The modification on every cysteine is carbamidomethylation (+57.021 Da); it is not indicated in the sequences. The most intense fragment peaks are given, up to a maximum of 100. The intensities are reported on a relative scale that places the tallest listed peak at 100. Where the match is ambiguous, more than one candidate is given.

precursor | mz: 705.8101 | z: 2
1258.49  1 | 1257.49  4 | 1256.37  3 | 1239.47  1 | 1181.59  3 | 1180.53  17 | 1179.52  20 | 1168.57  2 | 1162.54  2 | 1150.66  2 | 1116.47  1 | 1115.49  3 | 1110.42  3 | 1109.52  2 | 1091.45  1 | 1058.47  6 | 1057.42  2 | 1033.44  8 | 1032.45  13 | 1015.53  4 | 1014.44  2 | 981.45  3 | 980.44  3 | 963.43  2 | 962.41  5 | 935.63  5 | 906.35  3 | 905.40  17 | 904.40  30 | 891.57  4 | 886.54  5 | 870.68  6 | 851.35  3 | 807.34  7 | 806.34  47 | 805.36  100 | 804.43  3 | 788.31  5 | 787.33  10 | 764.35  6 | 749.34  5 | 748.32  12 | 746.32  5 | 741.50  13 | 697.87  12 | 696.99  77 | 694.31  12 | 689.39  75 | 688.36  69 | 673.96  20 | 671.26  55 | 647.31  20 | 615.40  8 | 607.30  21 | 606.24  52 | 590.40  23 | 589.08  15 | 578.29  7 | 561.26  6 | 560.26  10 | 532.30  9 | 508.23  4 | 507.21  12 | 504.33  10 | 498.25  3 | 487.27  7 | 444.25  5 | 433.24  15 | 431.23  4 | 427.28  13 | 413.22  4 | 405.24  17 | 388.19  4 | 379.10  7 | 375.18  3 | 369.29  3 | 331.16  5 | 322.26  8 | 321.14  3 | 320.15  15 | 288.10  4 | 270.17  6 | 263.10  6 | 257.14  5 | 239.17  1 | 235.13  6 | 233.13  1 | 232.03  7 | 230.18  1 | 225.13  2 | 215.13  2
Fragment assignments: b2 = 232.03, b3 = 379.10, y3-H2O = 413.22, y3 = 431.23, b4 = 507.21, b4+i = 508.23, y4 = 560.26, a5 = 578.29, b5-NH3 = 589.08, y10^2 = 590.40, b5 = 606.24, b5+i = 607.30, y5 = 647.31, precursor-H2O^2 = 696.99, b7-H2O = 746.32, y6 = 748.32, y6+i = 749.34, b7 = 764.35, y7-H2O = 787.33, y7 = 805.36, y7+i = 806.34, b8 = 851.35, y8 = 904.40, y8+i = 905.40, b9-H2O = 962.41, b9 = 980.44, y9-H2O = 1014.44, y9 = 1032.45, y9+i = 1033.44, b10-H2O = 1091.45, b10 = 1109.52, y10-NH3 = 1162.54, y10 = 1179.52, y10+i = 1180.53, b11-NH3 = 1239.47
Rank 1: ACFQVGTSEEM(+15.99)K(+8.01)
Match probability: 99%
Lower-ranked matches: none in contention
Calculated monoisotopic mass: 1409.6047 Da; Intensity explained: 54%; Backbone bonds with an ion: 9 of 11; Protein: Nuclear pore complex protein Nup214 (NUP214, P35658); Neutral mass: 1409.606 Da

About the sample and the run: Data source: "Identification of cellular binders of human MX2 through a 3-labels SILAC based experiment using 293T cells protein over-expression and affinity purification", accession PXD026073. The analysed material came from Homo sapiens. Recorded for this sample: strain: 293T; material: cell lysate; extract: streptavidin affinity purification. The proteins were cleaved with trypsin. Spectrometer: LTQ Orbitrap Velos. Fragment m/z values are accurate only to about 0.5.